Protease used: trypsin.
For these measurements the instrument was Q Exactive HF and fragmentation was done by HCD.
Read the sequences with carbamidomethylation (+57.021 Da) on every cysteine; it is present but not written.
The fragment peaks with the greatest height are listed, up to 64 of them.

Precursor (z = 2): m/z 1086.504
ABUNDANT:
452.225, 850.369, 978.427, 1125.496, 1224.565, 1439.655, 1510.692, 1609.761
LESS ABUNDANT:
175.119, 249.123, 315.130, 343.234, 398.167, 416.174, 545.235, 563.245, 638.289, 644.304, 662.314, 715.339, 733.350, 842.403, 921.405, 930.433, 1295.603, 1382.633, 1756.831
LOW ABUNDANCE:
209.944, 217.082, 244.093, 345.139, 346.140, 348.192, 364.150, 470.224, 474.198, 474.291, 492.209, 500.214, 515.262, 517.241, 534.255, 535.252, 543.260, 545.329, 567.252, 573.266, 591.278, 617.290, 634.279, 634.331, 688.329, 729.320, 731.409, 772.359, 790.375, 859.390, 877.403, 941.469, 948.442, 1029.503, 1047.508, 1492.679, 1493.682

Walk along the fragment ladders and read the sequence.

The precursor ion (m/z 1086.504, charge 2+) has a neutral mass of 2170.993 Da.

y series, C-terminal end first, starting from the mass of water plus a proton (19.018):
y1 175.119: +156.101 = R
y? 452.225: +277.106 = possibly N + Y
y? 567.252: +115.027 = D
y? 638.289: +71.037 = A
y? 850.369: +212.080 = possibly D + P
y? 921.405: +71.036 = A
y? 978.427: +57.022 = G
y? 1125.496: +147.069 = F
y? 1224.565: +99.069 = V
y? 1295.603: +71.038 = A
y? 1382.633: +87.030 = S
y? 1439.655: +57.022 = G
y? 1510.692: +71.037 = A
y? 1609.761: +99.069 = V
y? 1756.831: +147.070 = F
Interval from the last y ion to the full peptide (MH+): 415.17 = residues left unassigned

The b series is read from the N-terminus and starts from a proton (1.007):
b? 315.130: +314.123 = possibly Q + W
b? 416.174: +101.044 = T
b? 563.245: +147.071 = F
b? 662.314: +99.069 = V
b? 733.350: +71.036 = A
b? 790.375: +57.025 = G
b? 877.403: +87.028 = S
b? 948.442: +71.039 = A
b? 1047.508: +99.066 = V

From these steps alone: [314.123 Da]TFVAGSAVFGA[212.080 Da]AD[277.106 Da]R.

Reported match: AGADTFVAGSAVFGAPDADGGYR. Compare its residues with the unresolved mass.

Gap 314.123 -> AGAD (314.123)
Gap 212.080 -> PD (212.080)
Gap 277.106 -> GGY (277.106)
Its calculated mass is 2170.992 Da, and the precursor gives 2170.993.

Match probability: 99%
Explained peaks:
- 175.119: y1
- 217.082: int(DT)
- 244.093: int(GAD)
- 249.123: int(TF)
- 315.130: b4
- 345.139: int(GADT)
- 346.140: int(DTF-H2O)
- 348.192: int(TFV)
- 364.150: int(DTF)
- 398.167: b5-H2O
- 416.174: b5
- 452.225: y4
- 535.252: a6
- 545.235: b6-H2O
- 563.245: b6
- 567.252: y5
- 638.289: y6
- 644.304: b7-H2O
- 662.314: b7
- 715.339: b8-H2O
- 733.350: b8
- 772.359: b9-H2O
- 790.375: b9
- 850.369: y8
- 859.390: b10-H2O
- 877.403: b10
- 921.405: y9
- 930.433: b11-H2O
- 948.442: b11
- 978.427: y10
- 1029.503: b12-H2O
- 1047.508: b12
- 1125.496: y11
- 1224.565: y12
- 1295.603: y13
- 1382.633: y14
- 1439.655: y15
- 1492.679: y16-H2O
- 1493.682: y16-H2O iso1
- 1510.692: y16
- 1609.761: y17
- 1756.831: y18